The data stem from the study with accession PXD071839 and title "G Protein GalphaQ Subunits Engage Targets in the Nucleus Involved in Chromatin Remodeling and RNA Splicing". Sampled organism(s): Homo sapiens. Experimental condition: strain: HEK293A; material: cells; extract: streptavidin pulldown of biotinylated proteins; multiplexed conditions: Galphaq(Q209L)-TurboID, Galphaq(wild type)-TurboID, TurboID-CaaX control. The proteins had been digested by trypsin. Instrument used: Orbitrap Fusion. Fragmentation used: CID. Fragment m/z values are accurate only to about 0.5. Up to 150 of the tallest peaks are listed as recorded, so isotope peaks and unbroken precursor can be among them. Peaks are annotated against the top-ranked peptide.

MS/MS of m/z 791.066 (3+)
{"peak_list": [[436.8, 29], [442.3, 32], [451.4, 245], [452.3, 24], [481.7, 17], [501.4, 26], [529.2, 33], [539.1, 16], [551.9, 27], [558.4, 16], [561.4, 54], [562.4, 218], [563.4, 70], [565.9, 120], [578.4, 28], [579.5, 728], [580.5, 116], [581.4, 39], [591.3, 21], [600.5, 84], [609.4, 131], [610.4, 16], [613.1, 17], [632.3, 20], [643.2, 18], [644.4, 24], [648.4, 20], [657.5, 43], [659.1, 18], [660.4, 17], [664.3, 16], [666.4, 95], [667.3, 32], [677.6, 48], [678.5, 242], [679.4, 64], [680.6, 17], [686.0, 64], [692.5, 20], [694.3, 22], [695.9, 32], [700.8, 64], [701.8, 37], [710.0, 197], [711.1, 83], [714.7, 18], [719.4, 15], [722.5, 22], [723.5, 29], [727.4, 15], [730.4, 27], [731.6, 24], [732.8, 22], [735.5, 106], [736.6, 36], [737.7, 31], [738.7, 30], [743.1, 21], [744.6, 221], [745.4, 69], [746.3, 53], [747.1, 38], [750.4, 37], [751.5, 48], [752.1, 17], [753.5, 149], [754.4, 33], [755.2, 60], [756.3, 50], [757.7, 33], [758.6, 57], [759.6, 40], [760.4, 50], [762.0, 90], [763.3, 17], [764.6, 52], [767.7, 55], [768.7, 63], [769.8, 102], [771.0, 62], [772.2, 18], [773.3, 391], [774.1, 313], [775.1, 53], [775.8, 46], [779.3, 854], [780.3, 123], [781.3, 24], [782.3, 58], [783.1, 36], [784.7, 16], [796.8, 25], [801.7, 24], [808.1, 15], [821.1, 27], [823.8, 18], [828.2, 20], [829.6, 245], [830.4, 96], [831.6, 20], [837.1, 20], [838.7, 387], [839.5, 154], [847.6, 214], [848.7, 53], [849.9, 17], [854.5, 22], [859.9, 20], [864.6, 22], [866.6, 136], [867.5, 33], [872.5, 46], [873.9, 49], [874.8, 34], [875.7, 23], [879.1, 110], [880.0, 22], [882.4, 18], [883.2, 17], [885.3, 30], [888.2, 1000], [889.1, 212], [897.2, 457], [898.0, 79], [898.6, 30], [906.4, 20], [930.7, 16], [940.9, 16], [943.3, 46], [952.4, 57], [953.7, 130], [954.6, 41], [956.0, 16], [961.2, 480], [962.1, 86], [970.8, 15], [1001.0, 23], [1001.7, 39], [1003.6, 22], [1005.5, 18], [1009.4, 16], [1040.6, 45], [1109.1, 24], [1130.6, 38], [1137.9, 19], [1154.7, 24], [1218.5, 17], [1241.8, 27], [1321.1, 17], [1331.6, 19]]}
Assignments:
451.4	y1 +K[TMTpro]
579.5	y2 +Q
678.5	y3 +V
866.6	y5 +ST
953.7	y6 +S
1040.6	y7 +S
1154.7	y8 +N
1241.8	y9 +S
750.4	y11^2 +EE
442.3	b1 +[TMTpro]-H
872.5	b7
1130.6	b9 +EE
565.9	b9^2
609.4	b10^2 +S
666.4	b11^2 +N
710.0	b12^2 +S
753.5	b13^2 +S
847.6	b15^2 +ST
897.2	b16^2 +V
961.2	b17^2 +Q
562.4	y2-NH3
854.5	b7-H2O
838.7	b15-H2O^2
888.2	b16-H2O^2
600.5	b10-H2O^2 or b3
744.6	b13-H2O^2 or b5
452.3	y1+i
563.4	y2-NH3+i
580.5	y2+i
679.4	y3+i
867.5	y5+i
954.6	y6+i
Proposed sequence: [TMTpro]-HSAGSGAEESNSSSTVQK[TMTpro]
Confidence: high
Molecular formula: C84[13C]14H161N25[15N]4O38
Monoisotopic mass: 2370.1908 Da
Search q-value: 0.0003
Protein: UPF0688 protein C1orf174 (C1orf174, Q8IYL3)
Residues the ladder does not order: S2-A7, S14-T15